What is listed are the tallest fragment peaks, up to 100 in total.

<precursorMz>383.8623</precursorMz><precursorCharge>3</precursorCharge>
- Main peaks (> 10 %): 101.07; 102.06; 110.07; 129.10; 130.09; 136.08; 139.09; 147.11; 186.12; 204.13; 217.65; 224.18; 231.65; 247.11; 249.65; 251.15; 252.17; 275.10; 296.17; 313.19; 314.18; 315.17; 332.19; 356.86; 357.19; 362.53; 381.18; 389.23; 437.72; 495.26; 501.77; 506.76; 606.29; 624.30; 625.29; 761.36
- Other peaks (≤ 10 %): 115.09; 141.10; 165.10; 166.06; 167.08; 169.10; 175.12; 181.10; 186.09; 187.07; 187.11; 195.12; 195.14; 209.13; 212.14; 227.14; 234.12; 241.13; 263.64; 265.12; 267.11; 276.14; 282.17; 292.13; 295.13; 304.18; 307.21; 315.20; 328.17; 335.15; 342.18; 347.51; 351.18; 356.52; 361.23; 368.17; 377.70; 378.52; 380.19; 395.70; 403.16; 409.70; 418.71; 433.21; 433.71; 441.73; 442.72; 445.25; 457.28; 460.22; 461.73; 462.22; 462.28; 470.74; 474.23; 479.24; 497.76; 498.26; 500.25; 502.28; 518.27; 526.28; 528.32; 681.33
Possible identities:
  M(ox)KIHEYQGK: 0.99
Calculated mass: 1148.5648 Da
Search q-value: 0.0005
Protein's organism: Burkholderia thailandensis
Interpreted peaks:
* 101.07 = Imm-Q
* 102.06 = Imm-E
* 110.07 = Imm-H
* 129.10 = y1-H2O
* 130.09 = y1-NH3
* 136.08 = Imm-Y
* 147.11 = y1
* 186.12 = y2-H2O
* 187.11 = y2-NH3
* 195.12 = b3++
* 204.13 = y2
* 212.14 = b2-CH4SO
* 263.64 = b4++
* 276.14 = b2
* 314.18 = y3-H2O
* 315.17 = y3-NH3
* 328.17 = b5++
* 332.19 = y3
* 362.53 = p-CH4SO+++
* 380.19 = int. IHE
* 381.18 = y6++
* 409.70 = b6++
* 437.72 = y7++
* 462.28 = b4-CH4SO
* 495.26 = y4
* 501.77 = y8++
* 526.28 = b4
* 606.29 = y5-H2O
* 624.30 = y5
* 761.36 = y6

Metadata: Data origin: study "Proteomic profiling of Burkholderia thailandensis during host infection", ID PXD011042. The study's record names Homo sapiens and Burkholderia thailandensis. Digestion protease: trypsin. Instrument of acquisition: Q Exactive.